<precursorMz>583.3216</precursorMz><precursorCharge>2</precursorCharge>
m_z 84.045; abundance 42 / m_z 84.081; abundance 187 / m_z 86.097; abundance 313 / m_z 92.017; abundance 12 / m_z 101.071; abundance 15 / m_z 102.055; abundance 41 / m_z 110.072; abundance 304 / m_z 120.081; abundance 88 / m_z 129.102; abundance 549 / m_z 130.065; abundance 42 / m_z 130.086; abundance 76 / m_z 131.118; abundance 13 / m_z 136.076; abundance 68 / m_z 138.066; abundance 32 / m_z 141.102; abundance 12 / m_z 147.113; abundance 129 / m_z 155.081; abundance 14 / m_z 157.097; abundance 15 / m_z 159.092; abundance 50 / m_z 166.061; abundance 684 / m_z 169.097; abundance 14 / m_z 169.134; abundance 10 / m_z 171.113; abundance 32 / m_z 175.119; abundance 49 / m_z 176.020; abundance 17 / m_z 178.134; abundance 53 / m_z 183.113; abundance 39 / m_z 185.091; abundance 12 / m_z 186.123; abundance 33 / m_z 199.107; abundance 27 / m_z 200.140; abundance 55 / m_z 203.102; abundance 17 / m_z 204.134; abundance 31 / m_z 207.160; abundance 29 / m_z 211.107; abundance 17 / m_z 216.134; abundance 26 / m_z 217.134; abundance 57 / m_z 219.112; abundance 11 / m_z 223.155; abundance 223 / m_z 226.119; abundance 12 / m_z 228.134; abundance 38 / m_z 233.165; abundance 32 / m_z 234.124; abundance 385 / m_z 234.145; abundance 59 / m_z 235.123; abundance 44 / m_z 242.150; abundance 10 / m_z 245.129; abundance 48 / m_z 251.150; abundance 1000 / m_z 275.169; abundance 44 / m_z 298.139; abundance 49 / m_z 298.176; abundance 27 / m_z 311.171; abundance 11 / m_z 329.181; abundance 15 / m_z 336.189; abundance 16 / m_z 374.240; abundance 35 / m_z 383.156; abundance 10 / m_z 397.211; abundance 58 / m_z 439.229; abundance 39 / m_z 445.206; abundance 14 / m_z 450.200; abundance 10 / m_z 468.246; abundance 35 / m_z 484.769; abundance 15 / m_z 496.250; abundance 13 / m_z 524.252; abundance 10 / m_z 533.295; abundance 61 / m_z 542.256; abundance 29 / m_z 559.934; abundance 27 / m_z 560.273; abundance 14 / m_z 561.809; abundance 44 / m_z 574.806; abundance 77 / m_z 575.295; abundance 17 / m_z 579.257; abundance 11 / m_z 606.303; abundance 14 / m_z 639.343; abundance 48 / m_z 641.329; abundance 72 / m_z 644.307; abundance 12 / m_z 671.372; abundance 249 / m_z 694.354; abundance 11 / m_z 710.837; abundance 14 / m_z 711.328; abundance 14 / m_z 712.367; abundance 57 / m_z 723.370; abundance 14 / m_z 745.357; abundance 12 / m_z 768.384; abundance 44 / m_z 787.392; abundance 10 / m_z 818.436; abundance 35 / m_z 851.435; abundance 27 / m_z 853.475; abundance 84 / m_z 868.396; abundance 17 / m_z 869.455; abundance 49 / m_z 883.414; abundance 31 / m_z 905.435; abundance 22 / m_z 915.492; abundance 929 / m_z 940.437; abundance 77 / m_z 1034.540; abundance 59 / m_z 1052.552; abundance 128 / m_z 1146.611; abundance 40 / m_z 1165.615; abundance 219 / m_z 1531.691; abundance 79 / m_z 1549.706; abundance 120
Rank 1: IHPFPAEVAGK (99%)
Mods: none
Elemental formula: C55H84N14O14
Monoisotopic mass: 1164.6291 Da
Protein match: alpha-L-fucosidase (NEMVEDRAFT_v1g203311, A7RWS4)
Order not shown by the fragments: P5-E7
Peak identities: imm. E-H2O (84.045), imm. K-NH3 (84.081), imm. L/I (86.097), imm. E (102.055), imm. H (110.072), imm. F (120.081), y1-H2O (129.102), y1-NH3 (130.086), int PA-CO (141.102), y1 (147.113), int PA (169.097), int VA (171.113), y2-H2O (186.123), y2 (204.134), int PF-CO (217.134), a2 (223.155), int VAG (228.134), int PF (245.129), b2 (251.150), y3 (275.169), int PAE (298.139), y7++ (336.189), y4 (374.240), int PAEV (397.211), int FPAE (445.206), int PAEVA (468.246), int PFPAE (542.256), prec-NH3++ (574.806), int PFPAEV (641.329), y7 (671.372), y8 (818.436), y9 (915.492), y10-H2O (1034.540), y10 (1052.552)

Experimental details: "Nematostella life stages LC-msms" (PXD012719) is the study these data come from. The sample material stems from Nematostella vectensis. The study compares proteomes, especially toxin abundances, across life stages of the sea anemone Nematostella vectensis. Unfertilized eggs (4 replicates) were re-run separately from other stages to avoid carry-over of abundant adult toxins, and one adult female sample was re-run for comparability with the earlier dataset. The peptides result from digestion with trypsin. Acquired on Q Exactive. Processing: isotope clusters collapsed and converted to charge 1; other peaks left as measured.